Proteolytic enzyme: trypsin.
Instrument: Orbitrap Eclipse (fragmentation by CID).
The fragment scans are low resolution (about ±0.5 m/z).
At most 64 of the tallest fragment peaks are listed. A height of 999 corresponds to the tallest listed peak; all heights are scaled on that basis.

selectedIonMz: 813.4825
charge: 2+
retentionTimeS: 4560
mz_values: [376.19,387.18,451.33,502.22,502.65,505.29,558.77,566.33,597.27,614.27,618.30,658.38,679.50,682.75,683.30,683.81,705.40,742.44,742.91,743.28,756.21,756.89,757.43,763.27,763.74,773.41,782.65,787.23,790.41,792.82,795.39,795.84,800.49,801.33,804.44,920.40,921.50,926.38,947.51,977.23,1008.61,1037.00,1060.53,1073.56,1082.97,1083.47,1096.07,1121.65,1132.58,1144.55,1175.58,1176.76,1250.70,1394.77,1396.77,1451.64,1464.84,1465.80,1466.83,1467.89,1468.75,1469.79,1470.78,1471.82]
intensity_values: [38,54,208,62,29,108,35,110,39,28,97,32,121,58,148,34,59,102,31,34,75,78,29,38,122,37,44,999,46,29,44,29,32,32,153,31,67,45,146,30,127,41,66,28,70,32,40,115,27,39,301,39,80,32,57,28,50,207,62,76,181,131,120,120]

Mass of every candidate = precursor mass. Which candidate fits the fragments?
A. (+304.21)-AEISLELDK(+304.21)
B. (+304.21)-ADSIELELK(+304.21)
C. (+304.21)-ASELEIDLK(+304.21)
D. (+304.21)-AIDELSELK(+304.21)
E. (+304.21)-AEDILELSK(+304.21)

The answer is A.

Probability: 0.99
Fragment annotation: y1 (451.33); y2 (566.33); y3 (679.50); y5 (921.50); y6 (1008.61); y7 (1121.65); y8 (1250.70); b1 (376.19); b2 (505.29); b3 (618.30); b4 (705.40); b6 (947.51); b7 (1060.53); b8 (1175.58); b5-H2O (800.49); prec-H2O²⁺ (804.44); b8 M+1 (1176.76)